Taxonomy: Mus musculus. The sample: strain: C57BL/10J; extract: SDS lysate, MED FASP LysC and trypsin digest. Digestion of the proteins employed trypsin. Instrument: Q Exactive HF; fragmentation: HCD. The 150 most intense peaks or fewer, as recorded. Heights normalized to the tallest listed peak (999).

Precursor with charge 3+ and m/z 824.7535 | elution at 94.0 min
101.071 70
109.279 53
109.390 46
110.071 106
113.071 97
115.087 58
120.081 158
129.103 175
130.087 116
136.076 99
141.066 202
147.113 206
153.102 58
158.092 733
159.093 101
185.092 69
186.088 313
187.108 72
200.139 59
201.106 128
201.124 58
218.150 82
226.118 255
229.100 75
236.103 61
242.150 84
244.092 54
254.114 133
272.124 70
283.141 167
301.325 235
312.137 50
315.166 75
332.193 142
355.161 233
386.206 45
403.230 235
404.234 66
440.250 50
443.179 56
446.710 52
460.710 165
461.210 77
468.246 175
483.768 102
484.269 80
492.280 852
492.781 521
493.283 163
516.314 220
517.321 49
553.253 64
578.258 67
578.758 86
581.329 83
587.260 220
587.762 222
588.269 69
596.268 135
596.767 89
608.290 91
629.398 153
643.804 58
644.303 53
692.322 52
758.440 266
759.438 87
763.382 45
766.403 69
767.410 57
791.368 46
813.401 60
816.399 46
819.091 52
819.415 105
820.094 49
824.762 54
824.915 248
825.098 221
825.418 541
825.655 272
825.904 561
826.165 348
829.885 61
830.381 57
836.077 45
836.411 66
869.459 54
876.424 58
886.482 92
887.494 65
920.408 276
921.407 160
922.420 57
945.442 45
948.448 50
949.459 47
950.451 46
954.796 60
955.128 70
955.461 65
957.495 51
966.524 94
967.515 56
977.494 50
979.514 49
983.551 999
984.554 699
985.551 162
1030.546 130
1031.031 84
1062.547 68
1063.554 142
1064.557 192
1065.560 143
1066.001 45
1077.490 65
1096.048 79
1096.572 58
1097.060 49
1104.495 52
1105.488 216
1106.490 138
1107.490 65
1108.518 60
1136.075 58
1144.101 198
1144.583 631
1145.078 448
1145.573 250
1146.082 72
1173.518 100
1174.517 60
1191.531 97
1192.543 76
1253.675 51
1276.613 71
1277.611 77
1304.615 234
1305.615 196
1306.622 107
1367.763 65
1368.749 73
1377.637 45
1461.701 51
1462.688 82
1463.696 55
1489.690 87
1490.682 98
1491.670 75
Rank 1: NAPMFQRMEPSSLPQEIIANAK
ID confidence: confident
Modified residues: none | Chemical formula: C107H174N30O33S2 | Error: +3.5 ppm | Explained intensity: 45% | Bond coverage: 11 of 21 | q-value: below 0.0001 | Protein: Voltage-dependent R-type calcium channel subunit alpha-1E (Cacna1e, Q61290) | Organism: Mus musculus | Precursor neutral mass: 2471.239 Da | Stretches of unproven order: N1-A2, M4-E9, P10-L13, P14-Q15
Peak identities:
- y_1, 147.113
- y_2, 218.150
- y_3, 332.193
- y_4, 403.230
- y_5, 516.314
- y_6, 629.398
- y_7, 758.440
- y_9, 983.551
- y_9^2, 492.280
- y_13, 1367.763
- b_2, 186.088
- b_3, 283.141
- b_9, 1105.488
- b_9^2, 553.253
- b_13, 1489.690
- y_1-18, 129.103
- y_1-17, 130.087
- y_2-18, 200.139
- y_2-17, 201.124
- y_3-17, 315.166
- y_4-17, 386.206
- y_9-17, 966.524
- y_9-17^2, 483.768
- y_12-17, 1253.675
- a_2, 158.092
- a_9, 1077.490
- a_13, 1461.701
- internal-PS, 185.092
- internal-PM-28, 201.106
- internal-PQ, 226.118
- internal-PM, 229.100
- internal-PSS-18, 254.114
- internal-PSS, 272.124
- internal-PQE, 355.161
- internal-LPQE, 468.246
- internal-PQEII, 581.329
- internal-PMFQRM, 791.368
- immonium Q, 101.071
- immonium F, 120.081
- y_4 iso1, 404.234
- y_9-17^2 iso1, 484.269
- y_9^2 iso1, 492.781
- y_9^2 iso2, 493.283
- y_5 iso1, 517.321
- y_7 iso1, 759.438
- y_9 iso1, 984.554
- y_9 iso2, 985.551
- b_9 iso1, 1106.490
- b_9 iso2, 1107.490
- b_13 iso1, 1490.682